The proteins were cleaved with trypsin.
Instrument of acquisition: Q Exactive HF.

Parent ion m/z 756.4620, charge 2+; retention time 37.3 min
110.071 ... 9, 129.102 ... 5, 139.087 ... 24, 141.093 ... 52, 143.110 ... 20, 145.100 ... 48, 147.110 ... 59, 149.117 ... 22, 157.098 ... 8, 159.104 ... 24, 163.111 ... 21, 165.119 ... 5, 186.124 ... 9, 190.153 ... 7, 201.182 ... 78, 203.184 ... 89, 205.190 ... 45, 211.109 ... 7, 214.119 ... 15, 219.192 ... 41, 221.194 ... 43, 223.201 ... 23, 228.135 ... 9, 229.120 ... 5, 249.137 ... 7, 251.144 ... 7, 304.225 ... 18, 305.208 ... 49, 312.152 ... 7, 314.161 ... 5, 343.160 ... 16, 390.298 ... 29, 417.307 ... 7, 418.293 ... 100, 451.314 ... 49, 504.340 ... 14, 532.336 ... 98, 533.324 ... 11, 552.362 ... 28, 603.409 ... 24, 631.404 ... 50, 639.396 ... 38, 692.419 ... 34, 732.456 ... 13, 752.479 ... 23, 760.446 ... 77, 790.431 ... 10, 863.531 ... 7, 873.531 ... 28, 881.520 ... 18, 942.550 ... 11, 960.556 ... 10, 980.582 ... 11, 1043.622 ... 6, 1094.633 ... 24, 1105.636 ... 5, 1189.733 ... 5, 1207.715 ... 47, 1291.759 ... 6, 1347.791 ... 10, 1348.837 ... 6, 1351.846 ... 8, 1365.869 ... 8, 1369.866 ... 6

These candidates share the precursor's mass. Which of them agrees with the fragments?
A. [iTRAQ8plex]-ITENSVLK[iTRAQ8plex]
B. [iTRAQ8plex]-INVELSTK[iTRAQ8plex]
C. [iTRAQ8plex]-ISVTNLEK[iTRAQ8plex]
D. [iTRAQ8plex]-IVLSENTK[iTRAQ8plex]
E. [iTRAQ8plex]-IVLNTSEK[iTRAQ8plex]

The peptide is [iTRAQ8plex]-INVELSTK[iTRAQ8plex] (B).

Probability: 99%
Fragment assignments: 451.314: y1, 552.362: y2, 639.396: y3, 752.479: y4, 881.520: y5, 980.582: y6, 1094.633: y7, 418.293: b1, 532.336: b2, 631.404: b3, 760.446: b4, 873.531: b5, 960.556: b6, 942.550: b6-H2O, 390.298: a1, 504.340: a2, 603.409: a3, 732.456: a4, 186.124: int. NV-CO, 214.119: int. NV, 343.160: int. NVE